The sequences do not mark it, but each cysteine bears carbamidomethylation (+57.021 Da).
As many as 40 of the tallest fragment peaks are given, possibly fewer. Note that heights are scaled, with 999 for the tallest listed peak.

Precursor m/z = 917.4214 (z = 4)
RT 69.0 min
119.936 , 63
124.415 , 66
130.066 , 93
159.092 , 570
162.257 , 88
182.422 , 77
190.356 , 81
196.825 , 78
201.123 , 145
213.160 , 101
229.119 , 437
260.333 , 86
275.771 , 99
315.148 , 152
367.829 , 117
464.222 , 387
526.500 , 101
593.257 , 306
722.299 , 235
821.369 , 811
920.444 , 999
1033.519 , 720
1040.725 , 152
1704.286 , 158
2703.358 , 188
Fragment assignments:
464.22: y_4
593.26: y_5 +E
722.30: y_6 +E
821.37: y_7 +V
920.44: y_8 +V
1033.52: y_9 +L
229.12: b_2 +VE
201.12: a_2
213.16: int(LV)
159.09: imm W
Peptide matches:
  VEEMVQNHMTYSLQDVGGDANWQLVVEEGEMK via the M+1 peak: 60%

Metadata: Derived from Homo sapiens. Fragmentation was done with HCD.